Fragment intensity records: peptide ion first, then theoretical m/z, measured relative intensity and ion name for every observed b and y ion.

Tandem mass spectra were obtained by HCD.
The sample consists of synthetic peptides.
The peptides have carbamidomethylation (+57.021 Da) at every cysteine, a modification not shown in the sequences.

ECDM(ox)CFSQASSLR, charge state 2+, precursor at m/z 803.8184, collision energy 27
175.12/14 <y1>;
288.20/10 <y2>;
290.08/12 <b2>;
375.24/30 <y3>;
405.11/5 <b3>;
462.27/48 <y4>;
528.25/2 <y9^2+>;
533.30/54 <y5>;
552.14/6 <b4>;
601.77/8 <y10^2+>;
659.28/6 <y11^2+>;
661.36/33 <y6>;
712.17/3 <b5>;
739.30/6 <y12^2+>;
748.39/100 <y7>;
859.24/4 <b6>;
895.46/57 <y8>;
1055.49/51 <y9>;
1145.37/2 <b9>;
1202.53/9 <y10>;
1317.56/21 <y11>

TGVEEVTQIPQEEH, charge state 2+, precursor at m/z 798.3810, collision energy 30
156.08/7 <y1>;
159.08/6 <b2>;
258.14/12 <b3>;
285.12/4 <y2>;
387.19/9 <b4>;
414.16/8 <y3>;
516.23/14 <b5>;
615.30/9 <b6>;
639.27/100 <y5>;
716.35/5 <b7>;
752.36/18 <y6>;
844.40/5 <b8>;
880.42/5 <y7>;
957.49/5 <b9>;
981.46/29 <y8>;
1080.53/5 <y9>;
1209.57/5 <y10>;
1338.62/4 <y11>

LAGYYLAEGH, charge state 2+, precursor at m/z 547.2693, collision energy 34
156.08/77 <y1>;
185.13/98 <b2>;
213.10/100 <y2>;
242.15/57 <b3>;
342.14/61 <y3>;
345.17/3 <y6^2+>;
405.21/9 <b4>;
413.18/99 <y4>;
426.70/1 <y7^2+>;
526.26/68 <y5>;
568.28/11 <b5>;
689.33/63 <y6>;
852.39/9 <y7>;
909.41/50 <y8>;
980.45/27 <y9>

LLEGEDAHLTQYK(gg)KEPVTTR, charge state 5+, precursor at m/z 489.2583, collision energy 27
175.12/6 <y1>;
189.11/4 <y3^2+>;
227.18/33 <b2>;
276.17/9 <y2>;
287.17/17 <y5^2+>;
356.22/3 <b3>;
358.21/2 <y8^3+>;
377.21/100 <y3>;
412.56/2 <y9^3+>;
413.24/2 <b4>;
415.74/5 <y7^2+>;
476.28/9 <y4>;
488.93/14 <y11^3+>;
536.81/12 <y8^2+>;
542.28/4 <b5>;
572.31/11 <y13^3+>;
573.34/31 <y5>;
595.99/14 <y14^3+>;
618.34/23 <y9^2+>;
634.33/28 <y15^3+>;
677.35/14 <y16^3+>;
682.37/5 <y10^2+>;
689.36/3 <b17^3+>;
696.36/76 <y17^3+>;
702.38/11 <y6>;
732.89/10 <y11^2+>;
739.37/32 <y18^3+>;
789.44/8 <y12^2+>;
830.47/6 <y7>;
857.97/3 <y13^2+>

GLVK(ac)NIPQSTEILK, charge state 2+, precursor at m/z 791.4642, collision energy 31
147.11/3 <y1>;
171.11/6 <b2>;
260.20/4 <y2>;
270.18/14 <b3>;
373.28/2 <y3>;
440.29/5 <b4>;
502.32/3 <y4>;
554.33/5 <b5>;
603.37/3 <y5>;
656.88/1 <y11^2+>;
667.41/7 <b6>;
690.40/6 <y6>;
818.46/2 <y7>;
915.51/100 <y8>;
1028.60/12 <y9>;
1142.64/23 <y10>;
1312.75/8 <y11>

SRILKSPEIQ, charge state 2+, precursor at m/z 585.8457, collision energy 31
147.08/48 <y1>;
244.14/7 <b2>;
260.16/33 <y2>;
357.22/4 <b3>;
391.75/5 <b7^2+>;
456.27/53 <b8^2+>;
470.31/21 <b4>;
486.26/25 <y4>;
512.81/100 <b9^2+>;
573.29/14 <y5>;
598.40/40 <b5>;
685.44/26 <b6>;
701.38/5 <y6>;
782.49/2 <b7>;
814.47/3 <y7>;
911.53/48 <b8>;
927.55/7 <y8>;
1024.61/28 <b9>

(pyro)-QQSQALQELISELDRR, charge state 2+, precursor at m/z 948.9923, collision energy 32
175.12/31 <y1>;
240.10/15 <b2>;
327.13/8 <b3>;
331.22/100 <y2>;
446.25/3 <y3>;
455.19/38 <b4>;
501.29/7 <y8^2+>;
526.23/85 <b5>;
559.33/8 <y4>;
565.81/3 <y9^2+>;
629.84/5 <y10^2+>;
639.31/27 <b6>;
686.38/6 <y11^2+>;
688.37/2 <y5>;
721.90/8 <y12^2+>;
767.37/5 <b7>;
775.41/5 <y6>;
785.93/4 <y13^2+>;
829.45/6 <y14^2+>;
888.49/3 <y7>;
896.41/25 <b8>;
1001.57/5 <y8>;
1009.49/8 <b9>;
1122.58/3 <b10>;
1130.62/2 <y9>;
1258.68/2 <y10>;
1371.76/1 <y11>;
1722.87/2 <b15>

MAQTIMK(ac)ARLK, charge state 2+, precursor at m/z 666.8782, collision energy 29
147.11/10 <y1>;
203.08/14 <b2>;
260.20/6 <y2>;
331.14/22 <b3>;
394.74/1 <y6^2+>;
416.30/9 <y3>;
432.19/22 <b4>;
451.29/4 <y7^2+>;
487.34/22 <y4>;
501.81/9 <y8^2+>;
537.28/3 <b9^2+>;
545.28/6 <b5>;
565.84/39 <y9^2+>;
593.83/1 <b10^2+>;
601.36/33 <y10^2+>;
657.44/29 <y5>;
676.32/1 <b6>;
788.48/100 <y6>;
846.42/1 <b7>;
901.57/46 <y7>;
1002.61/70 <y8>;
1073.56/5 <b9>;
1130.67/14 <y9>;
1186.64/4 <b10>;
1201.71/5 <y10>

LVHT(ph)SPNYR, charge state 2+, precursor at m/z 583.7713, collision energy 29
175.12/3 <y1>;
213.16/3 <b2>;
338.18/1 <y2>;
350.22/17 <b3>;
477.70/100 <y7^2+>;
527.23/14 <y8^2+>;
549.28/17 <y4>;
618.26/2 <b5>;
636.31/22 <y5>;
817.32/4 <y6>;
954.38/4 <y7>